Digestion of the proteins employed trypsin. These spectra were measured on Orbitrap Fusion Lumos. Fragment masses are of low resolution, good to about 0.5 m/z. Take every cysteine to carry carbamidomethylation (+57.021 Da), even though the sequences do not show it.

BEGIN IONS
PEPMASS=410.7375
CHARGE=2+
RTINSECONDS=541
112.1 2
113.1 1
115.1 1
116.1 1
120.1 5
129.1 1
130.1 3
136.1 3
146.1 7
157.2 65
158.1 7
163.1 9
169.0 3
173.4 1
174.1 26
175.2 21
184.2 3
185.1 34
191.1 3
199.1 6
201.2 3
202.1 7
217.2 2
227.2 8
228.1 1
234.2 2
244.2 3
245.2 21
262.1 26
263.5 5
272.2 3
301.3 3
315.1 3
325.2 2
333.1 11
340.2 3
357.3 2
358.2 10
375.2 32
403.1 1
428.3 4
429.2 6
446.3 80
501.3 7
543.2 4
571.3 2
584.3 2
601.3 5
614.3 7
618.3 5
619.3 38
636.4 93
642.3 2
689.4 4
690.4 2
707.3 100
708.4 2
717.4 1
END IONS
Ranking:
1) NFLAISR | unlikely
2) NFLALSR | unlikely
The I/L forms fit the peaks equally well.
Observed mass: 819.460 Da
What each peak is under the best match:
120.1  F immonium
157.2  y1-18
175.2  y1
245.2  y2-17 or b2-17
262.1  b2 or y2
358.2  b3-17 or y3-17
375.2  y3 or b3
446.3  y4
689.4  y6-17
690.4  y6-17 13C